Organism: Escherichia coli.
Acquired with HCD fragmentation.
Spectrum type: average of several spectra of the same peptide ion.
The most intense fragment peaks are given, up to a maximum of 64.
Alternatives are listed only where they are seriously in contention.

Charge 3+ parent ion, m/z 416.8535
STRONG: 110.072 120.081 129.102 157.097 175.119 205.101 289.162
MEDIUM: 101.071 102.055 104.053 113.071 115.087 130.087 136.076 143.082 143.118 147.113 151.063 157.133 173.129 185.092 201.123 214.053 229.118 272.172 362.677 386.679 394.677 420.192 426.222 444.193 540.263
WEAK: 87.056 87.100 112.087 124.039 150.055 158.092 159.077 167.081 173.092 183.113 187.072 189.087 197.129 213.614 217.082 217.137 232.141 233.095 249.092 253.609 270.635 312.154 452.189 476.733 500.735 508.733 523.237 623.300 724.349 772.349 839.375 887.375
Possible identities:
* TM[+15.9949]LDTMNHGGR, 0.85
* TMLDTM[+15.9949]NHGGR, 0.15
Modifications: oxidation on M2; Molecular formula: C48H81N17O18S2; Matched intensity: 36%; From protein: L-threonine 3-dehydrogenase (tdh, P07913); Position in protein: 248-258; Species: Escherichia coli; Residues the ladder does not order: T1-M2, T5-M6
Assigned peaks under the best match: 87.06 is imm. N, 104.05 is imm. M, 110.07 is imm. H, 112.09 is imm. R-NH3, 158.09 is y(1)-NH3, 175.12 is y(1), 185.09 is b(2)-CH4SO, 205.10 is y(4)-NH3 2+, 213.61 is y(4) 2+, 232.14 is y(2), 249.09 is b(2), 270.64 is y(5) 2+, 289.16 is y(3), 386.68 is y(7) 2+, 426.22 is y(4), 444.19 is y(8) 2+, 500.74 is y(9) 2+, 523.24 is y(5)-NH3, 540.26 is y(5), 772.35 is y(7), 887.38 is y(8)